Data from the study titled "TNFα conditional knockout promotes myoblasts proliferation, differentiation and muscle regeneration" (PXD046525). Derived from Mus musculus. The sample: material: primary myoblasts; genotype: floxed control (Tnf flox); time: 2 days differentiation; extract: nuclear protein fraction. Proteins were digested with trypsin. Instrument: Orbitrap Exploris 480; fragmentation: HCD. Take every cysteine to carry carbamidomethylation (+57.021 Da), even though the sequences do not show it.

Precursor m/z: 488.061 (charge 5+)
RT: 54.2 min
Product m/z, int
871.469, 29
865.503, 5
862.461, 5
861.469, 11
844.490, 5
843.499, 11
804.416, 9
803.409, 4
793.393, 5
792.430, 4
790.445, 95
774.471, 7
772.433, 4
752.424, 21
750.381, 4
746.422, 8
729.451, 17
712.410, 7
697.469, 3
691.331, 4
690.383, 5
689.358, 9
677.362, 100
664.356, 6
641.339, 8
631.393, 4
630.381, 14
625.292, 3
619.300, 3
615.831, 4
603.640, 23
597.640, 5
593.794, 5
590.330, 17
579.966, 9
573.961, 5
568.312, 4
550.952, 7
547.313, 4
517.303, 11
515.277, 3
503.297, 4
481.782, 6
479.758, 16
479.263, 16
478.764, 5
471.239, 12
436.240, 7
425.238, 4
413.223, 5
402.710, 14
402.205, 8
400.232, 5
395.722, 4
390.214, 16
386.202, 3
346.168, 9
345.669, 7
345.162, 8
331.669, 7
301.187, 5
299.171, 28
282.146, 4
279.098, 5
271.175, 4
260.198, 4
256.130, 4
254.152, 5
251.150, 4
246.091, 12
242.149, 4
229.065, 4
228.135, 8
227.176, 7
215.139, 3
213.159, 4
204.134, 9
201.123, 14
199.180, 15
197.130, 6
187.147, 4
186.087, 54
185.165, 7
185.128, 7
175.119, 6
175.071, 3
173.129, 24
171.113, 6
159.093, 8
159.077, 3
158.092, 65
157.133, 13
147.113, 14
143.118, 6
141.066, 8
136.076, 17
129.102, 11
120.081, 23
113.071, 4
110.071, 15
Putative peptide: SSVQLLASCIDKGDLHSLHSLR, probability 98%
Molecular formula: C103H174N32O34S | Share of listed intensity explained: 16% | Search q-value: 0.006 | Source protein: Xin actin-binding repeat-containing protein 1 (Xirp1, O70373) | Protein positions: 928-949 | Organism: Mus musculus | Precursor neutral mass: 2435.269 Da | Residues whose order the peaks leave open: V3-Q4, C9-I10, D11-D14, S17-L21
Peak identities:
110.071,Imm-H
158.092,y1-NH3
175.071,b2
175.119,y1
256.130,b3-H2O
271.175,y2-NH3
402.205,b4
425.238,y7^2+
481.782,y8^2+
515.277,b5
550.952,y14^3+
579.966,y15^3+
603.640,y16^3+
641.339,y17^3+
689.358,y12^2+
712.410,y6
Probably mixed in: NALSSLWGK, 2+, precursor 488.27. Ions: y1 147.113, b2 186.087, y2 204.134, b3 299.171, b4 386.202, y3 390.214, y4 503.297, y5 590.330, y6 677.362, y7 790.445